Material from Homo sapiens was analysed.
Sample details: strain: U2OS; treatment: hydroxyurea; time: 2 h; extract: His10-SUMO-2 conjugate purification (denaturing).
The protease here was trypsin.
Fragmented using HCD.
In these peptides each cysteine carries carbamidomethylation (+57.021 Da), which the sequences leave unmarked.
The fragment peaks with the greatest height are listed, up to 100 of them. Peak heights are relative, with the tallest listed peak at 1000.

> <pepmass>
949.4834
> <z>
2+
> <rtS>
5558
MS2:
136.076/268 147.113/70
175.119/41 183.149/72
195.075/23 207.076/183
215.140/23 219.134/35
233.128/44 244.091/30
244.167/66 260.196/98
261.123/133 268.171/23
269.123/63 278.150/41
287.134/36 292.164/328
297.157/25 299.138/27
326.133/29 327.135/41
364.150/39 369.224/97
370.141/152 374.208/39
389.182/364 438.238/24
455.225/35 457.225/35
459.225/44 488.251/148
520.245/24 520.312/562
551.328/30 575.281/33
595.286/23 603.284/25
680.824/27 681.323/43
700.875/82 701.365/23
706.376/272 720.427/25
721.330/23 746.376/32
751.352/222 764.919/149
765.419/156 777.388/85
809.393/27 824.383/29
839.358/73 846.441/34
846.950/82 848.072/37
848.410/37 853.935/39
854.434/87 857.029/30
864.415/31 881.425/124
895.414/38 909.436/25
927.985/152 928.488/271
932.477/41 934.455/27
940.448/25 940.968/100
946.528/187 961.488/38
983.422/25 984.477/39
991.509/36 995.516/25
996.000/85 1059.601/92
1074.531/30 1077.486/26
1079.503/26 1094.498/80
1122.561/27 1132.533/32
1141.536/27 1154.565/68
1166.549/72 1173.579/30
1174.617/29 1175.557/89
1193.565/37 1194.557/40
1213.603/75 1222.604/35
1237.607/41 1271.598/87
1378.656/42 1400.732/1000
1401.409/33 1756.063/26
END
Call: [Carbamyl]-YYKPEDLPETVPYLK
Confidence: 0.99
Theoretical neutral mass: 1896.9509 Da; Bond coverage: 11 of 14; Species: Homo sapiens
Annotation:
m/z 136.076: Imm-Y
m/z 147.113: y1
m/z 207.076: b1
m/z 260.196: y2
m/z 370.141: b2
m/z 374.208: int. PYL
m/z 520.312: y4
m/z 595.286: b4
m/z 680.824: b11-H2O²⁺
m/z 681.323: b11-NH3²⁺
m/z 700.875: y12²⁺
m/z 720.427: y6
m/z 764.919: y13²⁺
m/z 765.419: y13²⁺ iso1
m/z 839.358: b6
m/z 846.441: y14²⁺
m/z 940.968: precursor-NH3²⁺
m/z 946.528: y8
m/z 1059.601: y9
m/z 1174.617: y10
m/z 1378.656: b11
m/z 1400.732: y12